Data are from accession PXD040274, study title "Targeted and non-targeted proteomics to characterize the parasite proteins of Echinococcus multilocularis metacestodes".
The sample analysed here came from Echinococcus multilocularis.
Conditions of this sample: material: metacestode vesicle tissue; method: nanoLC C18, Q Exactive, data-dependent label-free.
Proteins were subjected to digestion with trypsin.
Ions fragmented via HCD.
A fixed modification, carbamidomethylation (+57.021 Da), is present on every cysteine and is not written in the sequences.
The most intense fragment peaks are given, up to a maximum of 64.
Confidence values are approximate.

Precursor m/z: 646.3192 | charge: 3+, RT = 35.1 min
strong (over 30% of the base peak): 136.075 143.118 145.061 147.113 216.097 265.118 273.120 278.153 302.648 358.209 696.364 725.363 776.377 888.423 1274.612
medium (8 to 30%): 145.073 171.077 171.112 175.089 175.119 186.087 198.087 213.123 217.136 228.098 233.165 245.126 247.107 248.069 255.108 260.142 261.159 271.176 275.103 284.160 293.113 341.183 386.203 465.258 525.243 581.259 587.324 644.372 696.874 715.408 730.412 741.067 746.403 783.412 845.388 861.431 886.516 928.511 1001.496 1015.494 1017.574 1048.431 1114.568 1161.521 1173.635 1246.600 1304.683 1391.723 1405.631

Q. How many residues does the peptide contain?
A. 18 residues long.

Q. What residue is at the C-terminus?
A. It is lysine (K).

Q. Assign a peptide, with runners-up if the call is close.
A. SGAGICSMGVMRPELIMK, probability 0.99

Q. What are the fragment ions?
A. {"143.118": "int. GI-CO", "145.061": "b2", "147.113": "y1", "171.112": "int. GI", "186.087": "int. GAG", "198.087": "b3-H2O", "216.097": "b3", "245.126": "a4", "248.069": "int. CS", "255.108": "b4-H2O", "260.142": "y2-H2O", "273.120": "b4", "278.153": "y2", "358.209": "a5", "386.203": "b5", "587.324": "y10++", "696.364": "y12++", "730.412": "y6", "776.377": "y13++", "861.431": "y15++", "886.516": "y7", "888.423": "y16-NH3++", "1173.635": "y10", "1304.683": "y11", "1391.723": "y12"}

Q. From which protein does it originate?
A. V-type proton ATPase proteolipid subunit (EmuJ_001052800, A0A068YKX8), residues 34 to 51.

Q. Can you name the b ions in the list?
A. b2, b3, b4 and b5.

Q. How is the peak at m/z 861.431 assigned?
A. m/z 861.431 represents y15++, namely the last 15 residues (GICSMGVMRPELIMK), charge 2+.

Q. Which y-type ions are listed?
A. y1, y2, y6, y7, y10, y11, y12, y13 and y15.